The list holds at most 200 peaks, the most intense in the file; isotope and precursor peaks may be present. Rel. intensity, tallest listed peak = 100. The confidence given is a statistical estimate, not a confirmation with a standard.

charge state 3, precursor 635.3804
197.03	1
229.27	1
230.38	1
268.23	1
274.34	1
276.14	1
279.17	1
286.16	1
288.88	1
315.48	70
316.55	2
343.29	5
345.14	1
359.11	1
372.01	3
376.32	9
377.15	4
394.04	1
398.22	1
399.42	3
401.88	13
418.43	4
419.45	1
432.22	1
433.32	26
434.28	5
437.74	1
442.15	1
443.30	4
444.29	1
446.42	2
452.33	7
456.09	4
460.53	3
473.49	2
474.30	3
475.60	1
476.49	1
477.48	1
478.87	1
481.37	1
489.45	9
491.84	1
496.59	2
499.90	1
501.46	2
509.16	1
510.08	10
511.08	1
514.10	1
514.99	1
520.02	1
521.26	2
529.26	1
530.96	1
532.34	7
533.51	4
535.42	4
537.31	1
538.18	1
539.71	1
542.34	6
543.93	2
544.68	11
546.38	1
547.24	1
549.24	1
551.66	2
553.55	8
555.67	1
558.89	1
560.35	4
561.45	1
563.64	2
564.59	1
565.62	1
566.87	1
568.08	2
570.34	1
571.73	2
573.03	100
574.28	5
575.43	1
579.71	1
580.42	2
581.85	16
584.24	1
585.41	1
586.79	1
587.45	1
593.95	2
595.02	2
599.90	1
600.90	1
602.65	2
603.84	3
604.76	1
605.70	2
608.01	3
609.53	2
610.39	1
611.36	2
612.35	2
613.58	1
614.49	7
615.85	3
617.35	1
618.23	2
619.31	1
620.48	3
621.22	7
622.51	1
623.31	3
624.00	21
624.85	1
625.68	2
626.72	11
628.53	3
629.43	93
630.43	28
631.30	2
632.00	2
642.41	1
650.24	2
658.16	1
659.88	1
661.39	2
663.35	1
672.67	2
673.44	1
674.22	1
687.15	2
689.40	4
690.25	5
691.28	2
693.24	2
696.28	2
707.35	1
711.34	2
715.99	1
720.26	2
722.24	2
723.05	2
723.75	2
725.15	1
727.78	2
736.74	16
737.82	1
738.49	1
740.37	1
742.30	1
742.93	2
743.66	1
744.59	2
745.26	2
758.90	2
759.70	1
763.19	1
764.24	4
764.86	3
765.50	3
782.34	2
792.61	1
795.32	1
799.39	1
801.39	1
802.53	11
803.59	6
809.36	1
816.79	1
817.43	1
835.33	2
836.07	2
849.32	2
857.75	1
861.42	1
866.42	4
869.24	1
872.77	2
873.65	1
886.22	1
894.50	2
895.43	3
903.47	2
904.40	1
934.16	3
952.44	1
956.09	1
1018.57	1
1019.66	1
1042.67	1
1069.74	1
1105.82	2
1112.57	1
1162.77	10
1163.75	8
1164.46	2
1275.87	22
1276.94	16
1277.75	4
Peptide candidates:
1) [TMT6plex]-LAQFITDSGLPVGK[TMT6plex]: 0.99
Mods: a TMT 6/10/11-plex tag on the N-terminus and a TMT 6/10/11-plex tag on K14
Formula: C82[13C]8H148N18[15N]2O24
Monoisotopic mass: 1903.1184 Da
Precursor mass error: +0.5 ppm
Intensity explained: 56%
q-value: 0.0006
From protein: arginine--tRNA ligase (PAPYR_3916, A0ABQ8UKX4)
Residues: 375-388
Taxon: Paratrimastix pyriformis
Peptide ends: one end was not made by the enzyme
Assigned peaks: 376.32 y1; 433.32 y2; 532.34 y3; 629.43 y4; 315.48 y4^2; 343.29 b1; 542.34 b3; 689.40 b4; 802.53 b5; 401.88 b5^2; 510.08 b7^2; 1162.77 b9; 581.85 b9^2; 1275.87 b10; 736.74 b12^2; 573.03 b9-H2O^2; 434.28 y2 13C; 630.43 y4 13C; 803.59 b5 13C; 1163.75 b9 13C; 1276.94 b10 13C

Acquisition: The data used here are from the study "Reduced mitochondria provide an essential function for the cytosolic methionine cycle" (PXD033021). In terms of species, the sample is from Paratrimastix pyriformis. Differential centrifugation fractions (9 pellets plus cytosol); SP3 trypsin digestion; TMT10plex labelling; pooled and high-pH reversed-phase fractionated into 8 fractions; nanoLC on 50 cm EASY-Spray column, Orbitrap Fusion SPS-MS3. Conditions of this sample: material: cells; tmt channels: differential centrifugation subcellular fractions (LOPIT). The digest was prepared with trypsin. Acquisition details: instrument Orbitrap Fusion, fragmentation CID. Fragments were measured at unit resolution, so match them within 0.5 m/z.